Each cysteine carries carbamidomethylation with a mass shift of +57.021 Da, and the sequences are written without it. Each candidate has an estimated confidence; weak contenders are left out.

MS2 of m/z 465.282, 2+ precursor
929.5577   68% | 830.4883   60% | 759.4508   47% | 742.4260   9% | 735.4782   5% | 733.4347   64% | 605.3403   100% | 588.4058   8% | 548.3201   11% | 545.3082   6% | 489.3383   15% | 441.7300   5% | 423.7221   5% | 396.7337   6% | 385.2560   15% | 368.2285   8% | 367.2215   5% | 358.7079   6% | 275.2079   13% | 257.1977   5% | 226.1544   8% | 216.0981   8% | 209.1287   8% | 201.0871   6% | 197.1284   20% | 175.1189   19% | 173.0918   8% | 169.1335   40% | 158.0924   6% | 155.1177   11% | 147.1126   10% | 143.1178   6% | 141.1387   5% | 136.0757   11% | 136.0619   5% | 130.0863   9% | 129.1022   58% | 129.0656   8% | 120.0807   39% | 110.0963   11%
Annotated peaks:
136.0757 → imm(Y)
158.0924 → y1-NH3
169.1335 → a2
175.1189 → y1
197.1284 → b2
358.7079 → y6-NH3^2+
367.2215 → y6^2+
368.2285 → y3-NH3
385.2560 → y3
545.3082 → b5
548.3201 → y4
605.3403 → y5
733.4347 → y6
929.5577 → precursor
Ranked matches:
1. [Delta:H(2)C(2)]-VAKGYPLR	30%
2. anything else	70%

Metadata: Sample source (organism): Homo sapiens. Sample details: strain: HEK293T; material: cell lysate pulldown; extract: neutravidin affinity pulldown. The proteins had been digested by trypsin. The instrument in this experiment was Orbitrap Exploris 480. The peak lists were processed by MaxQuant, which moves fragments of known charge to their 1+ m/z.